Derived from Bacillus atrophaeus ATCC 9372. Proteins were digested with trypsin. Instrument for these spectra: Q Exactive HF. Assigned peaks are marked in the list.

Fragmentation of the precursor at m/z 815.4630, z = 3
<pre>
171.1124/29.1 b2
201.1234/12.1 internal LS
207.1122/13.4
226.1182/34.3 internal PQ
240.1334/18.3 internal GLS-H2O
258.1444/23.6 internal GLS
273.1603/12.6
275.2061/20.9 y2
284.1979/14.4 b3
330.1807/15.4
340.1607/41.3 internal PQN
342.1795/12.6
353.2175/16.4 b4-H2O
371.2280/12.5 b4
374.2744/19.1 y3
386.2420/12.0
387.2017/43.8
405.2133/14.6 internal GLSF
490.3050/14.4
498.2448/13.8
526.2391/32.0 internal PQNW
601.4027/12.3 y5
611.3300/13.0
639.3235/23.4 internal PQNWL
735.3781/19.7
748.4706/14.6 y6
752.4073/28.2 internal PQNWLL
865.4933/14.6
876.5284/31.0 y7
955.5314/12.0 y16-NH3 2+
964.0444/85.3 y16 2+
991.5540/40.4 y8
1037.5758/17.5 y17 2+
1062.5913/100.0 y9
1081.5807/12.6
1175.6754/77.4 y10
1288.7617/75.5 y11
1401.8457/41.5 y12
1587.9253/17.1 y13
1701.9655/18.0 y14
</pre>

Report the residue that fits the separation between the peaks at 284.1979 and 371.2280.
Peak-to-peak difference 87.0301; matches serine (S), residue mass 87.0320.

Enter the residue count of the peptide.
Peptide length = 21 residues.

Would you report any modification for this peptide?
Nope.

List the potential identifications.
#1 LGLSFPQNWLLIADQFNIVKK - near certain

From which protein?
Spore peptidoglycan hydrolase (BATR1942_18690, A0ABN3ZFU9), residues 403 to 423.

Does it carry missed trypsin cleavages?
Missed cleavages: 1; C-terminal to K20.

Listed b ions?
b2, b3 and b4.